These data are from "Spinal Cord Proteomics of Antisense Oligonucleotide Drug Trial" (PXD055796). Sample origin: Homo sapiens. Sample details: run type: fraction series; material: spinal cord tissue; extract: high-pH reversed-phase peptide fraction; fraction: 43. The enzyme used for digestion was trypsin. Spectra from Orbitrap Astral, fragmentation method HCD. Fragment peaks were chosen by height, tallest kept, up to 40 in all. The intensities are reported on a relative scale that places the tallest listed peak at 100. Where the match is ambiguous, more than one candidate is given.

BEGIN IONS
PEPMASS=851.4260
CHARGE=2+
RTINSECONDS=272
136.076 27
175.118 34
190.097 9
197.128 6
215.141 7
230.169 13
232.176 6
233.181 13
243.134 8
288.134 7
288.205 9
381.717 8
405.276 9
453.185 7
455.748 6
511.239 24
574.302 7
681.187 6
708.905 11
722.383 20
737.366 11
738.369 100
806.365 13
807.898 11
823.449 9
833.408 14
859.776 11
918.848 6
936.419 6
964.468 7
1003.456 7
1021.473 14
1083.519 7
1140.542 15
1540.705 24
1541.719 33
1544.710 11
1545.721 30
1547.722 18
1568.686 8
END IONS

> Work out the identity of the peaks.
imm. Y 136.076
y1 175.118
y2 288.205
a1 405.276
b6 964.468
b7-H2O 1003.456
b7 1021.473
y9 1083.519
y10 1140.542

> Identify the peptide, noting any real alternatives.
[+304.2071]-QEGSEEGMYVLR
Probability correct: 99%

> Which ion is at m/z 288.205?
The signal at m/z 288.205 is annotated y2: the last 2 residues (LR), charge 1+.

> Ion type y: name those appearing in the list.
y1, y2, y9 and y10.

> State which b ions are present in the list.
b6 and b7.

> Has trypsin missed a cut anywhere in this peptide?
No missed sites.